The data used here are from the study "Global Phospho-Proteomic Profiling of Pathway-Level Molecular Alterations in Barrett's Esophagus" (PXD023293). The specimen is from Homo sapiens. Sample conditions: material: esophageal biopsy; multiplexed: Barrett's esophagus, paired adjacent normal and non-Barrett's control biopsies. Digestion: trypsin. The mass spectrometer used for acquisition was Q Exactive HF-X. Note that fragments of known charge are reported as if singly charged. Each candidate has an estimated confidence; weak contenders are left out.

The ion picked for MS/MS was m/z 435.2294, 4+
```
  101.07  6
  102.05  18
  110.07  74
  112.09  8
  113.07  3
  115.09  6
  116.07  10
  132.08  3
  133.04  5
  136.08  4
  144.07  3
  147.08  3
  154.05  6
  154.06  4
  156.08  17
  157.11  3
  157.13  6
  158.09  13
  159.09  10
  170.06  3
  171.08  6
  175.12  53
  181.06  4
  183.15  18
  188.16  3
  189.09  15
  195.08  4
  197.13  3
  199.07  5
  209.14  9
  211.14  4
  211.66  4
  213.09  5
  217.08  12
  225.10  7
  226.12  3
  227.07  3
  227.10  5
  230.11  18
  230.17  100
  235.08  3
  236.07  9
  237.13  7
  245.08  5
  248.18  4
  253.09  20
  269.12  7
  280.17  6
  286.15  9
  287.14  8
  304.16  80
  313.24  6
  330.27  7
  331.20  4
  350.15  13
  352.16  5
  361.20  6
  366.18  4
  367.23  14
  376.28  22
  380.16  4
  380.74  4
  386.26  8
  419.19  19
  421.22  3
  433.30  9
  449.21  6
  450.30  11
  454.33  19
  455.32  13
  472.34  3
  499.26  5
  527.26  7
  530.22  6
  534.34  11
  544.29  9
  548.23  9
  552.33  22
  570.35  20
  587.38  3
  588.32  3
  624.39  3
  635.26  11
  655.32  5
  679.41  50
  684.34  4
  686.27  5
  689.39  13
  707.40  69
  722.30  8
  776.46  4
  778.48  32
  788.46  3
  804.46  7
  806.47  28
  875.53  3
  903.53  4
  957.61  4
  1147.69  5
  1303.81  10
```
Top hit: K[TMT6plex]PDHVPISSEDER
Match confidence: 0.99
Molecular formula: C71[13C]4H121N20[15N]O26 | Calculated monoisotopic mass: 1736.8896 Da | Matched intensity: 58% | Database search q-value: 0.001 | Protein match: Ubiquitin-like modifier-activating enzyme 6 (UBA6, A0AVT1) | Precursor neutral mass: 1736.888 Da | Order not fixed by the main ion series: K1-P2
Peak labels: y1 at 175.12 | y2 at 304.16 | y3 at 419.19 | y4 at 548.23 | y5 at 635.26 | y6 at 722.30 | b2 at 455.32 | b3 at 570.35 | b4 at 707.40 | b5 at 806.47 | b6 at 903.53 | y1-H2O at 157.11 | y1-NH3 at 158.09 | y2-H2O at 286.15 | y2-NH3 at 287.14 | y4-H2O at 530.22 | b4-H2O at 689.39 | b5-H2O at 788.46 | a1 at 330.27 | a4 at 679.41 | a5 at 778.48 | a6 at 875.53 | int. PDH at 350.15 | int. DHV at 352.16 | int. PDHV at 449.21 | imm E at 102.05 | imm H at 110.07 | imm R-NH3 at 112.09 | whole tag at 230.17